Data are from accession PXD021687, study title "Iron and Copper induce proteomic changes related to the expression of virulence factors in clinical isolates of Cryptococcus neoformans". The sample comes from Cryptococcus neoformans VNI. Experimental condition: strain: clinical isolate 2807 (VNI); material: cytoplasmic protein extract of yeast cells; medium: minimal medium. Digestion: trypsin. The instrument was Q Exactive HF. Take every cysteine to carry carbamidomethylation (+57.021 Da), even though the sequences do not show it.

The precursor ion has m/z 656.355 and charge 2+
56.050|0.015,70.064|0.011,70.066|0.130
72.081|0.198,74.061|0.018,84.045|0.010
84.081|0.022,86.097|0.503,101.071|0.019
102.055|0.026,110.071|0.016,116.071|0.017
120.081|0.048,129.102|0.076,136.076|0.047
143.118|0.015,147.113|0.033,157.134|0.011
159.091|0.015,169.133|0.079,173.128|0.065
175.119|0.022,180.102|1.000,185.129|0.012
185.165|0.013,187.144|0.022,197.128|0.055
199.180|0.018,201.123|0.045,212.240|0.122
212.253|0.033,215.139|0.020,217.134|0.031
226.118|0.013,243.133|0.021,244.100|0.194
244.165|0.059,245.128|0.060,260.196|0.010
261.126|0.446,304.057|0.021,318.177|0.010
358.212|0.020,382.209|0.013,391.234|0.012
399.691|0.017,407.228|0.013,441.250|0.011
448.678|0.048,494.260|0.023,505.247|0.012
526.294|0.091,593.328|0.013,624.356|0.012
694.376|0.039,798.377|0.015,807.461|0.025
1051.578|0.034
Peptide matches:
1. LM[Oxidation]PFITVSYPK	0.99
Monoisotopic mass: 1310.6944 Da
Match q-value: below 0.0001
Protein's organism: Cryptococcus neoformans
Peak identities: immonium P = 70.07, immonium V = 72.08, immonium T = 74.06, immonium K-NH3 = 84.08, immonium L/I = 86.10, immonium F = 120.08, y1-H2O = 129.10, immonium Y = 136.08, y1 = 147.11, int. TV-CO = 173.13, int. IT-CO = 187.14, b2-CH4SO = 197.13, int. TV = 201.12, int. IT = 215.14, int. PF-CO = 217.13, y2 = 244.17, int. PF = 245.13, b2 = 261.13, int. PFI = 358.21, y3 = 407.23, b4-CH4SO = 441.25, y4 = 494.26, b4 = 505.25, y9^2+ = 526.29, y5 = 593.33, p-CH4SO^2+ = 624.36, y6 = 694.38, y7 = 807.46, y9 = 1051.58